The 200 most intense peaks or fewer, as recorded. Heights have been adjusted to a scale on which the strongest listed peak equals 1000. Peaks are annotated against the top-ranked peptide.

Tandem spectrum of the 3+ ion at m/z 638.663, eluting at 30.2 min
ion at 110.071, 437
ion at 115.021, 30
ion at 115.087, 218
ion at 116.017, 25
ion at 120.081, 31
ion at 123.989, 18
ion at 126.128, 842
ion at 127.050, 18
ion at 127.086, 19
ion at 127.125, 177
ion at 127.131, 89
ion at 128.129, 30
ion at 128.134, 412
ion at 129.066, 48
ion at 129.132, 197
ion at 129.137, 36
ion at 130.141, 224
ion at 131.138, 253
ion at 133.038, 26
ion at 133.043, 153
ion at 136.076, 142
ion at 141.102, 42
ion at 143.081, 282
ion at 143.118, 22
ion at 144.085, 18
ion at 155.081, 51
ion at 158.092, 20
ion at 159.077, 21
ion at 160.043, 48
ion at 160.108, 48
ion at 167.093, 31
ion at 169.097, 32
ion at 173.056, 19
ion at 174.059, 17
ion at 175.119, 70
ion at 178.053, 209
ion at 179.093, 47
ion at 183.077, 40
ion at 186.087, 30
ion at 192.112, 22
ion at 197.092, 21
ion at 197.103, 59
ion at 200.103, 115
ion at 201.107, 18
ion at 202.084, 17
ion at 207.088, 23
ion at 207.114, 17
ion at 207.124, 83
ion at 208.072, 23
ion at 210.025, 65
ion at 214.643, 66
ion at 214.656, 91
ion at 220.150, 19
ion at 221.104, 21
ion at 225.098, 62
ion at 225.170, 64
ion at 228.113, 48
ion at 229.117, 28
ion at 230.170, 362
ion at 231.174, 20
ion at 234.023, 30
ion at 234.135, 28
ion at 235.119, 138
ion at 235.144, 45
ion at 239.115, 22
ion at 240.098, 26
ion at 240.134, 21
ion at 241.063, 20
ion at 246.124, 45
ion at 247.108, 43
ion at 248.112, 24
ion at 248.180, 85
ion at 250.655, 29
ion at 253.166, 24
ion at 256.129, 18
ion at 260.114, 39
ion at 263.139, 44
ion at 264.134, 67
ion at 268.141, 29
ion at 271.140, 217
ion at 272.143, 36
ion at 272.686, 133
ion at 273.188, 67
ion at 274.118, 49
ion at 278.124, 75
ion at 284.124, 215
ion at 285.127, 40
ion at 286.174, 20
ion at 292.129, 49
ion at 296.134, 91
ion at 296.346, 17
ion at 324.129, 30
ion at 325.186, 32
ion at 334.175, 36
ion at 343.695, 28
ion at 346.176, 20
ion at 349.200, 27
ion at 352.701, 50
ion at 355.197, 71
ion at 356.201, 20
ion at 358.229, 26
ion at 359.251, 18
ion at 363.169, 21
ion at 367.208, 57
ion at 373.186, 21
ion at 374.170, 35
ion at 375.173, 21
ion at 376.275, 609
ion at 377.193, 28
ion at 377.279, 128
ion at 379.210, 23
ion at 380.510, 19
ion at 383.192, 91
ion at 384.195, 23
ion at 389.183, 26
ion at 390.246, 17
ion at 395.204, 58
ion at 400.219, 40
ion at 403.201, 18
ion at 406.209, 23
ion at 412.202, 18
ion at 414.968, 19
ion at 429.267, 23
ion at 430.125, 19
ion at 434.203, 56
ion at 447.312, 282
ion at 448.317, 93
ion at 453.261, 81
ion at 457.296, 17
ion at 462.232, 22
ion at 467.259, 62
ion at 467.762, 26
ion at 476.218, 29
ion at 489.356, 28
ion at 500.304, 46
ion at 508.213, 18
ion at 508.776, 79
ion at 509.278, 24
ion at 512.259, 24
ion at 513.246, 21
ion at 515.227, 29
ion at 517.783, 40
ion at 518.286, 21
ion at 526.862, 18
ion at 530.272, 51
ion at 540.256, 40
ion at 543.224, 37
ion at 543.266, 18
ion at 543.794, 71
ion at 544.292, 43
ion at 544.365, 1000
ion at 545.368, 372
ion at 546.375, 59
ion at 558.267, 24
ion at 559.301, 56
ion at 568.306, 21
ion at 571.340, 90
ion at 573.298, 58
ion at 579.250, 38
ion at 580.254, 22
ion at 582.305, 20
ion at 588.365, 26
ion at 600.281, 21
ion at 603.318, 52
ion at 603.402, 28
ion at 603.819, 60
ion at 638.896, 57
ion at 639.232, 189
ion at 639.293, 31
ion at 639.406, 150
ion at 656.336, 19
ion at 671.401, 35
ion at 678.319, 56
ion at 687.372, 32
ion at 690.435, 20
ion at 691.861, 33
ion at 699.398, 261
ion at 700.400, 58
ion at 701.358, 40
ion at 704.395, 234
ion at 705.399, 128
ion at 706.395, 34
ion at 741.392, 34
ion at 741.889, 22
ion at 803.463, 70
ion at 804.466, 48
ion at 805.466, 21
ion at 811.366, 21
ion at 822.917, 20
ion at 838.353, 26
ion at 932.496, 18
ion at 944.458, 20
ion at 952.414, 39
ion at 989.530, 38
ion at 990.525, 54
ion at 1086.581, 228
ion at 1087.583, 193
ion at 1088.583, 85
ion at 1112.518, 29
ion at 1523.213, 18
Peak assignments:
  110.071 imm(H)
  115.087 a2
  126.128 reporter
  127.086 int. PG-CO
  127.125 reporter
  127.131 reporter
  128.129 reporter
  128.134 reporter
  129.132 reporter
  129.137 reporter
  130.141 reporter
  131.138 reporter
  133.043 imm(C(cam))
  136.076 imm(Y)
  141.102 int. PA-CO
  143.081 b2
  144.085 b2 13C
  155.081 int. PG
  159.077 int. AS
  169.097 int. PA
  197.103 int. SH-CO
  200.103 int. AQ
  201.107 int. AQ 13C
  207.088 int. SH-H2O
  207.124 int. HP-CO
  225.098 int. SH
  229.117 int. EV
  230.170 tag ion
  231.174 tag ion 13C
  235.119 int. HP
  235.144 int. YV-CO
  263.139 int. YV
  264.134 int. QY-CO
  271.140 b3
  272.143 b3 13C
  272.686 y3++
  273.188 y3++ 13C
  278.124 int. ASH-H2O
  284.124 int. PGE
  285.127 int. PGE 13C
  292.129 int. QY
  296.134 int. ASH
  334.175 int. YVA
  352.701 y4++
  359.251 y1-NH3
  363.169 int. AQY
  376.275 y1
  377.279 y1 13C
  383.192 int. PGEV
  384.195 int. PGEV 13C
  395.204 int. VASH
  406.209 a4
  434.203 b4
  447.312 y2
  448.317 y2 13C
  462.232 int. AQYV
  543.224 int. PGEVC[Carbamidomethyl]
  543.794 y8++
  544.292 y8++ 13C
  544.365 y3
  545.368 y3 13C
  546.375 y3 13C2
  603.318 y9-H2O++
  603.819 y9-H2O++ 13C
  687.372 y4-NH3
  704.395 y4
  705.399 y4 13C
  803.463 y5
  804.466 y5 13C
  805.466 y5 13C2
  811.366 b8-NH3
  989.530 y7
  1086.581 y8
  1087.583 y8 13C
  1088.583 y8 13C2
Peptide call: AAQYVASHPGEVC[Carbamidomethyl]PAK[TMT6plex]
Estimated confidence: almost certain
Bond coverage: 10 of 15
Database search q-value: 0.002
Measured neutral mass: 1912.967 Da
Order not fixed by the main ion series: V5-H8, G10-E11

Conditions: Proteins were cut into peptides with trypsin.